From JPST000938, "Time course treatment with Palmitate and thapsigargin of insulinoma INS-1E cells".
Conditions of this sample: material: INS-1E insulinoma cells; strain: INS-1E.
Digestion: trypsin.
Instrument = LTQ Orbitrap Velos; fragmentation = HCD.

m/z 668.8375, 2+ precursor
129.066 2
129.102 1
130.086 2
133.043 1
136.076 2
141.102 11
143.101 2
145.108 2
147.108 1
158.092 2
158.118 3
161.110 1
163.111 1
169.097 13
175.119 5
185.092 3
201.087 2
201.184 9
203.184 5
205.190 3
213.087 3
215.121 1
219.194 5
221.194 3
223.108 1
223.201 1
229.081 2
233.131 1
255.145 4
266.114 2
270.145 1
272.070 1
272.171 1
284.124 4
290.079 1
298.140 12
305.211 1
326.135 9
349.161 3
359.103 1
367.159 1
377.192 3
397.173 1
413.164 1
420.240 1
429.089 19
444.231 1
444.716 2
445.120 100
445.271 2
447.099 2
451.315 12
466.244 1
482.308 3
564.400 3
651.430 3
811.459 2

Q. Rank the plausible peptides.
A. [Acetyl]-ADPAEC[Carbamidomethyl]SIK[iTRAQ8plex]
Assignment confidence: 0.99

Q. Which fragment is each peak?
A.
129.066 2 ?
129.102 1 ?
130.086 2 ?
133.043 1 imm. C(cam)
136.076 2 ?
141.102 11 ?
143.101 2 ?
145.108 2 ?
147.108 1 ?
158.092 2 ?
158.118 3 ?
161.110 1 ?
163.111 1 ?
169.097 13 ?
175.119 5 ?
185.092 3 ?
201.087 2 a(2)
201.184 9 ?
203.184 5 ?
205.190 3 ?
213.087 3 ?
215.121 1 ?
219.194 5 ?
221.194 3 ?
223.108 1 ?
223.201 1 ?
229.081 2 b(2)
233.131 1 ?
255.145 4 ?
266.114 2 ?
270.145 1 ?
272.070 1 ?
272.171 1 ?
284.124 4 ?
290.079 1 ?
298.140 12 a(3)
305.211 1 intact tag
326.135 9 b(3)
349.161 3 ?
359.103 1 ?
367.159 1 ?
377.192 3 ?
397.173 1 b(4)
413.164 1 ?
420.240 1 ?
429.089 19 ?
444.231 1 ?
444.716 2 ?
445.120 100 ?
445.271 2 ?
447.099 2 ?
451.315 12 y(1)
466.244 1 ?
482.308 3 ?
564.400 3 y(2)
651.430 3 y(3)
811.459 2 y(4)

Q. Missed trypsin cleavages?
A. The peptide contains none.

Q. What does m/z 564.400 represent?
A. The ion y(2) gives the peak at m/z 564.400; it corresponds to the last 2 residues (IK), charge 1+.

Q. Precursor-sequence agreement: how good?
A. The calculated m/z equals 668.8396; accordingly, the error equals -3.2 ppm.